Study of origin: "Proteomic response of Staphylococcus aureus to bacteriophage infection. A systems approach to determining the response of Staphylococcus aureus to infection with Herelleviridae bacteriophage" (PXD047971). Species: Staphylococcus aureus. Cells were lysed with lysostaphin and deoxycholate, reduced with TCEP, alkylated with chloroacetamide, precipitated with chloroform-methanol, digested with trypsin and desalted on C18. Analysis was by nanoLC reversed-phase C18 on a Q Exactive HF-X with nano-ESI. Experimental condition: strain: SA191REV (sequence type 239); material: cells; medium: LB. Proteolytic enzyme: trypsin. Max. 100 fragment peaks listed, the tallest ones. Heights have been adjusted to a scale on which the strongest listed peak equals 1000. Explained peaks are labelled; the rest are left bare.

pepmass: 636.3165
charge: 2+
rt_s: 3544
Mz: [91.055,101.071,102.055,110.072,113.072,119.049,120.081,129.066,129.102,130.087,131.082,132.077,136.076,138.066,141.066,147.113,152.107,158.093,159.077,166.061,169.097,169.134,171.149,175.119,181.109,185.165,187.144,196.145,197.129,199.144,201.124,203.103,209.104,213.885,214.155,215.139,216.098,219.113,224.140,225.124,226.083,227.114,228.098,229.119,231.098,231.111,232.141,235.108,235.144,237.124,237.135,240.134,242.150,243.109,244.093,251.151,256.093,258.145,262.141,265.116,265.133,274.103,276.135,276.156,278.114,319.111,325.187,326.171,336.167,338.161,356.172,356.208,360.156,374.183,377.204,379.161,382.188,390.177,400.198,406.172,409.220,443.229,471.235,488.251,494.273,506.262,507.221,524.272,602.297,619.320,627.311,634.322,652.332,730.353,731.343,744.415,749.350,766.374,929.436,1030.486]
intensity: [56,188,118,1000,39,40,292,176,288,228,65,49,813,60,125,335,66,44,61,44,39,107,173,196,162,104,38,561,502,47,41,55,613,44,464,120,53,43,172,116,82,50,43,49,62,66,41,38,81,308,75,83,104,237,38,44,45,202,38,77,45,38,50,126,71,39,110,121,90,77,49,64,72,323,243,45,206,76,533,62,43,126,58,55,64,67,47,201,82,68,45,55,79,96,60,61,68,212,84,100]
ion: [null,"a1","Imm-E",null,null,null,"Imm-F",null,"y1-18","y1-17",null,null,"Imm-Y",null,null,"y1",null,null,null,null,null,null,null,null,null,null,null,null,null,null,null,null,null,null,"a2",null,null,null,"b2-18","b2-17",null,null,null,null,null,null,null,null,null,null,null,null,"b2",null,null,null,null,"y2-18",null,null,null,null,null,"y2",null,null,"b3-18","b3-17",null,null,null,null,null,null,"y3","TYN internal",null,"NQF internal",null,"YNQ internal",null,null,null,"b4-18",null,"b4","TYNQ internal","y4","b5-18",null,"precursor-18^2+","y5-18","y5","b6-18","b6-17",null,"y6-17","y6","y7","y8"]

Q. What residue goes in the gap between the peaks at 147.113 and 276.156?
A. The observed gap, 129.043, agrees with the residue mass of glutamate (E), 129.043.

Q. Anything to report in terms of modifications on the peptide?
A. No, there is none to report.

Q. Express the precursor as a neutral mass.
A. Computed: 1270.618 Da. Method: (m/z − 1.00728) × 2.

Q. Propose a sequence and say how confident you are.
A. QLTYNQFTEK, confident

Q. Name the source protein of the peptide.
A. ATP-dependent zinc metalloprotease FtsH (ftsH, A0A0E7WS66), residues 34 to 43; it is shared, with other genes numbering 2.